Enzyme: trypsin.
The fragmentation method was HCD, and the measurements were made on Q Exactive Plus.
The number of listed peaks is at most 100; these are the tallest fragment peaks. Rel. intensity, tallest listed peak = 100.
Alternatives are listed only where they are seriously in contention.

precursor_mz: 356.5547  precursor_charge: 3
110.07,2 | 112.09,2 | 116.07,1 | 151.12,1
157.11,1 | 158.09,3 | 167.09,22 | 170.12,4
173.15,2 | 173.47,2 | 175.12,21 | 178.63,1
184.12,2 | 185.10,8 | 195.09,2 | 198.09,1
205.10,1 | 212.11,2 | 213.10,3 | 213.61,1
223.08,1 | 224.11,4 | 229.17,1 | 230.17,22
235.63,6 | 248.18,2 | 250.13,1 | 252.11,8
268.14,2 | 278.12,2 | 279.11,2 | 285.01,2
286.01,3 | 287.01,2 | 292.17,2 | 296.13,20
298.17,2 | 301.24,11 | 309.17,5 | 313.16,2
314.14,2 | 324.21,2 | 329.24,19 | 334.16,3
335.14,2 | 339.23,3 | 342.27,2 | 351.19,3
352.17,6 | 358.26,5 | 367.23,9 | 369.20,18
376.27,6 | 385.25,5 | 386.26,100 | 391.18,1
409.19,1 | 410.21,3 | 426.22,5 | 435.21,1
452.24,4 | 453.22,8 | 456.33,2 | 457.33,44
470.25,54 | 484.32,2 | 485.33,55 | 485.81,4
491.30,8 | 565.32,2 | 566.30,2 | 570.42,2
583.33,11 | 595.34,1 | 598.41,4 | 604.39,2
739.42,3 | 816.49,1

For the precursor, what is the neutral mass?
A neutral mass of 1066.642 Da follows from (m/z − 1.00728) × 3.

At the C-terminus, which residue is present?
Arginine, written R.

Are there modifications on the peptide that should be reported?
Yes. What should be reported: a TMT 6/10/11-plex tag on the N-terminus and carbamidomethylation on H6.

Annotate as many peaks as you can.
175.12 (y1 +R); 369.20 (y2 +H[+57.0215]); 185.10 (y2^2+); 470.25 (y3 +T); 235.63 (y3^2+); 583.33 (y4 +I); 292.17 (y4^2+); 739.42 (y6 +GV); 329.24 (b1 +[+229.1629]-V); 386.26 (b2 +G); 485.33 (b3 +V); 598.41 (b4 +I); 157.11 (y1-H2O); 158.09 (y1-NH3); 351.19 (y2-H2O); 352.17 (y2-NH3); 452.24 (y3-H2O); 453.22 (y3-NH3); 565.32 (y4-H2O); 566.30 (y4-NH3); 301.24 (a1); 358.26 (a2); 457.33 (a3); 570.42 (a4); 268.14 (internal-TH[+57.0215]-CO); 278.12 (internal-TH[+57.0215]-H2O); 296.13 (internal-TH[+57.0215]); 110.07 (H immonium); 112.09 (R-NH3 immonium); 230.17 (tag ion)

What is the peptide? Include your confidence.
  [+229.1629]-VGVITH[+57.0215]R, 0.90

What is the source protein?
40S ribosomal protein S4 (CTHT_0012920, G0S1A6, Chaetomium thermophilum), residues 192 to 198.

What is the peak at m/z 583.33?
m/z 583.33 = y4; the last 4 residues (ITHR), charge 1+.